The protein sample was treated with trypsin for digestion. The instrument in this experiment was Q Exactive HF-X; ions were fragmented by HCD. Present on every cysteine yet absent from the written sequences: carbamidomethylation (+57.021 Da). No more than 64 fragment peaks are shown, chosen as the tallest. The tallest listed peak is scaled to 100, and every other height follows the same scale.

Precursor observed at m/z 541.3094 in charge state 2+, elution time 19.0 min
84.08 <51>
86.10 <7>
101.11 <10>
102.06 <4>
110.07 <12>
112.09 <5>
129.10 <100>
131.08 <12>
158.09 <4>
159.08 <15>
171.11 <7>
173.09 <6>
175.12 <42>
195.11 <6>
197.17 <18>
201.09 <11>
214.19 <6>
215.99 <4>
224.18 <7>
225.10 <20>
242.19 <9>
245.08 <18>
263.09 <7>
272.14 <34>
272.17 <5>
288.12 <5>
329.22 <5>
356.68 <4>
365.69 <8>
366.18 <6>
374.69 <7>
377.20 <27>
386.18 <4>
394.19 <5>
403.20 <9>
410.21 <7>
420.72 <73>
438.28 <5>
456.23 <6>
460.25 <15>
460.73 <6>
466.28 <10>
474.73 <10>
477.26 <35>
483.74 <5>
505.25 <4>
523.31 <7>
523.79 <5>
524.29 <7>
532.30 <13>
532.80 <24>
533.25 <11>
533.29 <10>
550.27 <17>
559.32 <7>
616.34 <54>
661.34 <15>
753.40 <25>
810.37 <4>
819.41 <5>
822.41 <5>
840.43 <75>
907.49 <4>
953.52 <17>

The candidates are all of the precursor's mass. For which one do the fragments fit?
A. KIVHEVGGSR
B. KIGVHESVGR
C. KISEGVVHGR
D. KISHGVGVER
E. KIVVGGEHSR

Answer: D
Number of matched b and y ions: 7 for A, 7 for B, 10 for C, 13 for D and 7 for E.

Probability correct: 99%
Assigned peaks:
- 175.12: y1
- 460.25: y4
- 559.32: y5
- 616.34: y6
- 753.40: y7
- 377.20: y7++
- 840.43: y8
- 420.72: y8++
- 953.52: y9
- 477.26: y9++
- 242.19: b2
- 329.22: b3
- 466.28: b4
- 158.09: y1-NH3
- 224.18: b2-H2O
- 101.11: a1
- 214.19: a2
- 438.28: a4
- 532.30: precursor-H2O++
- 225.10: SH internal
- 84.08: imm(K-NH3)
- 86.10: imm(L/I)
- 102.06: imm(E)
- 110.07: imm(H)
- 112.09: imm(R-NH3)